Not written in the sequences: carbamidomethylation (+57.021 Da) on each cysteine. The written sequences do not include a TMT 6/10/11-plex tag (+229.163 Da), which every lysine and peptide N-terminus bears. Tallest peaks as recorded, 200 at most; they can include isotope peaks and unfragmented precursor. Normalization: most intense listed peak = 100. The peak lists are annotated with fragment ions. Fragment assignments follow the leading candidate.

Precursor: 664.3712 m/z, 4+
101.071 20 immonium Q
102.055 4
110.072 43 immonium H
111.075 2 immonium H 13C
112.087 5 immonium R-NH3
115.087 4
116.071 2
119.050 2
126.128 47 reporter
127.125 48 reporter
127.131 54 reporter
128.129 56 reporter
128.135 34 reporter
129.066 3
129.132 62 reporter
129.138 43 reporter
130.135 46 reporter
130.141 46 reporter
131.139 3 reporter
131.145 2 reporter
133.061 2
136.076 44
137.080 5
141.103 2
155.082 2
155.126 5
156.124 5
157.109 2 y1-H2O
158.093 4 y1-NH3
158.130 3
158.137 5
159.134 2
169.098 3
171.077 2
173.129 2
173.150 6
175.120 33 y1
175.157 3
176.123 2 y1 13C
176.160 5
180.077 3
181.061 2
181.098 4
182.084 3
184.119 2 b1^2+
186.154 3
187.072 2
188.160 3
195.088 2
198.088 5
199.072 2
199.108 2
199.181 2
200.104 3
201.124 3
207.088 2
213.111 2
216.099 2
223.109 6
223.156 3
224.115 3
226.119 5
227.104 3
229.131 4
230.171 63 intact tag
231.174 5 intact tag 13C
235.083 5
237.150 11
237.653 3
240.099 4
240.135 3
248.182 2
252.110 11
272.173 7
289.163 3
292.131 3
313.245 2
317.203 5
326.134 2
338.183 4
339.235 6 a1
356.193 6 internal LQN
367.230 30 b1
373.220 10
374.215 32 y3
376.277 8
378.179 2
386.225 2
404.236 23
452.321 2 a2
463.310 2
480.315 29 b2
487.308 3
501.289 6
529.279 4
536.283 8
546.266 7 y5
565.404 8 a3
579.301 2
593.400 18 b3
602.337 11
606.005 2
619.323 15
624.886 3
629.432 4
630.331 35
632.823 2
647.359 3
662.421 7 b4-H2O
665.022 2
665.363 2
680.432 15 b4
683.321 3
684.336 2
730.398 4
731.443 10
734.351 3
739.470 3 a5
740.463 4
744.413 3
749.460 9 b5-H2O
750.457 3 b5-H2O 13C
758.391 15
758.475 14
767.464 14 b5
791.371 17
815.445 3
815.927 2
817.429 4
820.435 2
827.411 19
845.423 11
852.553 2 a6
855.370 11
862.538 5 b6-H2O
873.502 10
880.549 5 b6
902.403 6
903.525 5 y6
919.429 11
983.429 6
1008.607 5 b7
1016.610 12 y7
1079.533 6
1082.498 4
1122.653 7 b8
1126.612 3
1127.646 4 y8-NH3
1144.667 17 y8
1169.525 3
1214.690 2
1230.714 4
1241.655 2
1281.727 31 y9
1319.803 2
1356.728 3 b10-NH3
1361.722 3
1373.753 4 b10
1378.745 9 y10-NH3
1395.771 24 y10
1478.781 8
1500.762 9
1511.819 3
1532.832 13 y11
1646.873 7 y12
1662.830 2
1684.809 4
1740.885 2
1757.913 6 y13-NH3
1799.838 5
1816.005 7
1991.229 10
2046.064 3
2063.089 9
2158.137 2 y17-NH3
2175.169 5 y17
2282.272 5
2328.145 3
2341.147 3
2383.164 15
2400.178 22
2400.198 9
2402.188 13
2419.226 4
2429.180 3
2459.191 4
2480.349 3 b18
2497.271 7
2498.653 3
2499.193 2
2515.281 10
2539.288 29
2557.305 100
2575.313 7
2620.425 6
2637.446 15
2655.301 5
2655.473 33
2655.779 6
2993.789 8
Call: HLISSLQNHNHQLKGDAQR
Estimated probability: 0.99
Mods: only the fixed ones; Formula: C108[13C]8H190N36[15N]2O33; Matched intensity: 51%; Backbone bonds with an ion: 16 of 18; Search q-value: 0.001; Protein match: E3 ubiquitin-protein ligase BRE1B (RNF40, O75150); Taxon: Homo sapiens; Measured neutral mass: 2653.456 Da; Order not shown by the fragments: G15-D16, A17-Q18

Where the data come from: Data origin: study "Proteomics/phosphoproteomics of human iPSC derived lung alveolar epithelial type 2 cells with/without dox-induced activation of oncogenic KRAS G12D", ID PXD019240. The analysed material came from Homo sapiens. Recorded for this sample: strain: iPSC line with NKX2-1 GFP and SFTPC tdTomato reporters; material: iPSC-derived alveolar epithelial type 2 cells; genotype: doxycycline-inducible KRAS G12D in AAVS1; extract: whole proteome; tmt mix: doxycycline vs vehicle. Protein cleavage by trypsin. Instrument of acquisition: Q Exactive HF-X. The software merged each recognised isotope cluster into one peak at charge 1.